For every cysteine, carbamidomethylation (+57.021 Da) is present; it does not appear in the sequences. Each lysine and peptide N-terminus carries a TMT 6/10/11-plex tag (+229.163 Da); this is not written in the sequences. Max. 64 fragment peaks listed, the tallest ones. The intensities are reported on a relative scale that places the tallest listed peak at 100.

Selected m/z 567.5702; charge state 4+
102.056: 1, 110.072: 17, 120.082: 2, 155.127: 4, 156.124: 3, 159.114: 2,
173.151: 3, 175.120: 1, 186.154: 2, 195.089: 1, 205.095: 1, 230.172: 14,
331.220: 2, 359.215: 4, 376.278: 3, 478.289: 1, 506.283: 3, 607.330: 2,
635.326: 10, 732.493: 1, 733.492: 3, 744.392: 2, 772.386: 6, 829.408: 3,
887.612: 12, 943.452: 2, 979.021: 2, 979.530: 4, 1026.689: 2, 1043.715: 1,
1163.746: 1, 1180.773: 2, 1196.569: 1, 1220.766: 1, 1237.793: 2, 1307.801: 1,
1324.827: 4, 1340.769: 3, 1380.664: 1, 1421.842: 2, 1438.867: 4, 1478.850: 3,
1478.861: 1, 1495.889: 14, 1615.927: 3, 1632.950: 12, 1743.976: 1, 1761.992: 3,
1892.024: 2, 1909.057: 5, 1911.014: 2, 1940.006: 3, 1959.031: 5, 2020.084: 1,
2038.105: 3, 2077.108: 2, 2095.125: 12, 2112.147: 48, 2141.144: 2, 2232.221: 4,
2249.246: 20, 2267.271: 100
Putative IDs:
* EFEHGNSGHRPGKK - confident
Mods: only the fixed ones; Matched intensity: 64%; Backbone bonds with an ion: 11 of 13; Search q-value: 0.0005; Protein: Glutamine synthetase (glnA1, Q0K990); Neutral mass: 2266.252 Da; Order taken from the database: P11-K13
Explained peaks: {"102.056": "immonium E", "110.072": "immonium H", "120.082": "immonium F", "230.172": "intact tag", "331.220": "a1", "359.215": "b1", "376.278": "y1", "478.289": "a2", "506.283": "b2", "607.330": "a3", "635.326": "b3", "744.392": "a4", "772.386": "b4", "829.408": "b5", "887.612": "y4", "943.452": "b6", "1026.689": "y5-NH3", "1043.715": "y5", "1163.746": "y6-NH3", "1180.773": "y6", "1220.766": "y7-NH3", "1237.793": "y7", "1307.801": "y8-NH3", "1324.827": "y8", "1380.664": "b10", "1421.842": "y9-NH3", "1438.867": "y9", "1478.861": "y10-NH3", "1495.889": "y10", "1615.927": "y11-NH3", "1632.950": "y11", "1743.976": "y12-H2O", "1761.992": "y12", "1909.057": "y13", "2267.271": "precursor"}

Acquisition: The sample analysed here came from Cupriavidus necator H16. Peptides were produced with trypsin as the protease. Instrument | Q Exactive. Where isotope peaks gave a fragment's charge, it was converted to its singly charged m/z.